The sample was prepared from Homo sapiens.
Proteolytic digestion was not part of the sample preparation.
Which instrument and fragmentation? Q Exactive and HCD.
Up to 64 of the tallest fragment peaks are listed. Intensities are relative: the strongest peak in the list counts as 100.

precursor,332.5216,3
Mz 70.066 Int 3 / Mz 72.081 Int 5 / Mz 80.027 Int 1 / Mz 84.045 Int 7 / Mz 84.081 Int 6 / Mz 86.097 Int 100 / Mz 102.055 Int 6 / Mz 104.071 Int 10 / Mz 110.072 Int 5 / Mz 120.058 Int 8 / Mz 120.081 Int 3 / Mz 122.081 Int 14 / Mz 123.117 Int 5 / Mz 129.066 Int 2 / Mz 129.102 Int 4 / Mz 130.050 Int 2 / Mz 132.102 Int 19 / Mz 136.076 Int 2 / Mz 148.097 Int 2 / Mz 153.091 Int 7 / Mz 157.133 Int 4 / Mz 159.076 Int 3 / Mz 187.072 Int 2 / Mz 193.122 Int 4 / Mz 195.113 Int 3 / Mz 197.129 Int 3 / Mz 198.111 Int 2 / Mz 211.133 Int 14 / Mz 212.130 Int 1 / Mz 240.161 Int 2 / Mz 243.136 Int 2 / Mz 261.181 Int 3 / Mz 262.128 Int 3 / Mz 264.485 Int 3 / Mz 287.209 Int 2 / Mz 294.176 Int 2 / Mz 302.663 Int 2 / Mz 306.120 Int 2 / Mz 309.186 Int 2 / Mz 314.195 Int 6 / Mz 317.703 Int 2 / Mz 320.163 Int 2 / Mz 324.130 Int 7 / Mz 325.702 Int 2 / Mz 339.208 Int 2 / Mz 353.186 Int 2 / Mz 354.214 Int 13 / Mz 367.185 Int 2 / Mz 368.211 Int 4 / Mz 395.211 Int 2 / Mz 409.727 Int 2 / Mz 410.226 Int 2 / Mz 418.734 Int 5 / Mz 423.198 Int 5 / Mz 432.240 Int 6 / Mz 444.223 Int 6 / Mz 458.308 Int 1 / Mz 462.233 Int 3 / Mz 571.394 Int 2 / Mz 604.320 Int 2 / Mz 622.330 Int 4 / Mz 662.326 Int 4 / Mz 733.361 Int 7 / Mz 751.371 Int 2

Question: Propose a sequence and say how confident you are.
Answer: GEHVKAIEI (99%)

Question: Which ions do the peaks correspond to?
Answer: 132.102 is y(1), 187.072 is b(2), 324.130 is b(3), 423.198 is b(4), 622.330 is b(6), 368.211 is b(7)^2+, 243.136 is y(2)-H2O, 306.120 is b(3)-H2O, 604.320 is b(6)-H2O, 302.663 is b(6)-H2O^2+, 159.076 is a(2), 72.081 is imm V, 84.045 is imm E-H2O, 84.081 is imm K-NH3, 86.097 is imm L/I, 102.055 is imm E, 110.072 is imm H

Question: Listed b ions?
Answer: b2, b3, b4, b6 and b7.

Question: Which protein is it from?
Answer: Intraflagellar transport protein 122 homolog (IFT122, Q9HBG6), residues 775 to 783.

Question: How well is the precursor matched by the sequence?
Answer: The m/z calculates to 332.5222, so the error is -1.8 ppm.

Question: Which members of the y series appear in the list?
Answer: y1.